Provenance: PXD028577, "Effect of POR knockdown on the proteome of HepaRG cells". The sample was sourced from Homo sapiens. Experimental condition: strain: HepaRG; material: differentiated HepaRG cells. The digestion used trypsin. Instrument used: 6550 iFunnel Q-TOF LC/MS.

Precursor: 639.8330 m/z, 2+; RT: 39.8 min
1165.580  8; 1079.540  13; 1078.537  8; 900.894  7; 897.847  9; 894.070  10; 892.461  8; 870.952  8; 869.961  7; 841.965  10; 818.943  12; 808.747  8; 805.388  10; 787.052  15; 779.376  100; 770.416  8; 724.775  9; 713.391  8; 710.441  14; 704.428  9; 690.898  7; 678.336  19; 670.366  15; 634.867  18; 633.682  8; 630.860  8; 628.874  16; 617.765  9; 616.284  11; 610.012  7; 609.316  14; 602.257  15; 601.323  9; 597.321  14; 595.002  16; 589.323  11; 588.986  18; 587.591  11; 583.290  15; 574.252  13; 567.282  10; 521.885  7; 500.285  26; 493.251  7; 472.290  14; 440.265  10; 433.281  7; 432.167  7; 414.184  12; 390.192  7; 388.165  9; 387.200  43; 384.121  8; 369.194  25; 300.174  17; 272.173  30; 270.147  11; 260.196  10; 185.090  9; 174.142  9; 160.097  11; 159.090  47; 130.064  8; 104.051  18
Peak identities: y6 779.376; y6^2 390.192; y7 +I 892.461; y8 +W 1078.537; y9 +S 1165.580; y9^2 583.290; b3 +ISW 387.200; b4 +I 500.285; b3-H2O 369.194; a4 472.290; imm(M) 104.051; imm(W) 159.090
Interpretation: ISWIPFMQEK
Confidence in the match: good, 90%
Alternative assignments: none in contention
Modifications: none
Chemical formula: C61H91N13O15S
Error: +2.8 ppm
Observed mass: 1277.651 Da
Stretches of unproven order: P5-K10